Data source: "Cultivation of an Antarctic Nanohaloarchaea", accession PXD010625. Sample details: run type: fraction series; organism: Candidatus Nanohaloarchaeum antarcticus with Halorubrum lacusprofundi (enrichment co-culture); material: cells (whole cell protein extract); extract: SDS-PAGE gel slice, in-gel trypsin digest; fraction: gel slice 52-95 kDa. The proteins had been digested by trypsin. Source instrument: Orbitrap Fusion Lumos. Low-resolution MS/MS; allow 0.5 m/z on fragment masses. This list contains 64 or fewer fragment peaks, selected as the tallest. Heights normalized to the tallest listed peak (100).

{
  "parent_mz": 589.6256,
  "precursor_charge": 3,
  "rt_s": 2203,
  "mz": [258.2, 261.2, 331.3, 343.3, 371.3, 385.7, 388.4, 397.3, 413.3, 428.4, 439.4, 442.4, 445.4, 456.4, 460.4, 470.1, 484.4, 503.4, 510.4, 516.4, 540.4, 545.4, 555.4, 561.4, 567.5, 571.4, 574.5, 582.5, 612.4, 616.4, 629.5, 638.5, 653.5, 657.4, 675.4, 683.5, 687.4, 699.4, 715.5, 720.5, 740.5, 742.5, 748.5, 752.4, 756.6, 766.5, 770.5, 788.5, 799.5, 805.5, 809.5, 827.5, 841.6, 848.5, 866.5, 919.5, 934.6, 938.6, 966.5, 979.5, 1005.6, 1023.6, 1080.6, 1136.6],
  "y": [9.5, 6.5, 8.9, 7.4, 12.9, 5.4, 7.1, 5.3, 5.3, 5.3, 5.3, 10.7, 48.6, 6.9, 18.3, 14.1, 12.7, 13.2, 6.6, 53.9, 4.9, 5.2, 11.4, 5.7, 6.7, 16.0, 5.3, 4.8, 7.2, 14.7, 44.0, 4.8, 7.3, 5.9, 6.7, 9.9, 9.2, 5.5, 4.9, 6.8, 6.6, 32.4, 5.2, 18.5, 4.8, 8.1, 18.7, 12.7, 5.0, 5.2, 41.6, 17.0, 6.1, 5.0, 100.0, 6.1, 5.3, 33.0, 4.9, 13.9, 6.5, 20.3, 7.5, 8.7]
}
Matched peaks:
b2: 261.2
y3: 331.3
y4-H2O or b8-H2O^2+: 442.4
y4: 460.4
b4: 503.4
y5-H2O: 571.4
b5: 616.4
b6: 687.4
y6: 752.4
b7-H2O: 770.5
b7: 788.5
y7: 809.5
y8-H2O: 848.5
y8: 866.5
y9: 979.5
y10: 1080.6
Top hit: MEIEIATIGGYEEVGR
Probability correct: 50%
Other candidates: MEIEIATLGGYEEVGR - 50%
Precursor neutral mass: 1765.855 Da